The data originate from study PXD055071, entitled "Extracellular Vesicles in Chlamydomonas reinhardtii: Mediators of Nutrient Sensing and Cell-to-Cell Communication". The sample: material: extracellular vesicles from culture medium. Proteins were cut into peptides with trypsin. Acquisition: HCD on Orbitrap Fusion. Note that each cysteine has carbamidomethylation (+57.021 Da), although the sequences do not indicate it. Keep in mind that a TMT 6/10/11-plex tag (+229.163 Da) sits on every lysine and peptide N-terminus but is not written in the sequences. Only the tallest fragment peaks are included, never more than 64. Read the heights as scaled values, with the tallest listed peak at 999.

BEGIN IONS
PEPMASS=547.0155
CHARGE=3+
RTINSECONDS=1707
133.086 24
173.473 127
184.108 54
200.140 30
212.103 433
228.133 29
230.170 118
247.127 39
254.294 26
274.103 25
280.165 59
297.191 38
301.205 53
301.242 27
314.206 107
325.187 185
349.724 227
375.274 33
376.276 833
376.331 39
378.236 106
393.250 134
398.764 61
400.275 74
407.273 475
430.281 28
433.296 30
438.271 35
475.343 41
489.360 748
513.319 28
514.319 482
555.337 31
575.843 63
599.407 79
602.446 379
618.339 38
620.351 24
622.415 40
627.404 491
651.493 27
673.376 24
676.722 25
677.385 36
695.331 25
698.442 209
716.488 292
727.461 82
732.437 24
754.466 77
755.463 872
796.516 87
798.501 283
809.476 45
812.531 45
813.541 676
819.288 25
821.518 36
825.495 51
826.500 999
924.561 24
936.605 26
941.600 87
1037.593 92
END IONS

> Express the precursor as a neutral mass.
Subtract 1.00728 from the m/z and multiply the result by 3: 1638.025 Da.

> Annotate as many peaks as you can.
376.276 = y1 | 489.360 = y2 | 602.446 = y3 | 716.488 = y4 | 813.541 = y5 | 407.273 = y5(2+) | 941.600 = y7 | 301.205 = b1 | 400.275 = b2 | 514.319 = b3 | 627.404 = b4 | 698.442 = b5 | 755.463 = b6 | 826.500 = b7 | 1037.593 = b9 | 796.516 = y5-NH3 | 398.764 = y5-NH3(2+) | 809.476 = b7-NH3 | 599.407 = a4 | 798.501 = a7 | 184.108 = int(PN-CO) | 200.140 = int(NI-CO) | 212.103 = int(PN) | 228.133 = int(NI) | 325.187 = int(PNL) | 438.271 = int(PNLL) | 230.170 = whole tag

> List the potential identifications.
AVNIAGAPNLLK (high, 99%)

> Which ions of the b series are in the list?
b1, b2, b3, b4, b5, b6, b7 and b9.

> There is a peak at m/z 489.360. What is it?
The ion y2 gives the peak at m/z 489.360; it corresponds to the last 2 residues (LK), charge 1+.

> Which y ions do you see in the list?
y1, y2, y3, y4, y5 and y7.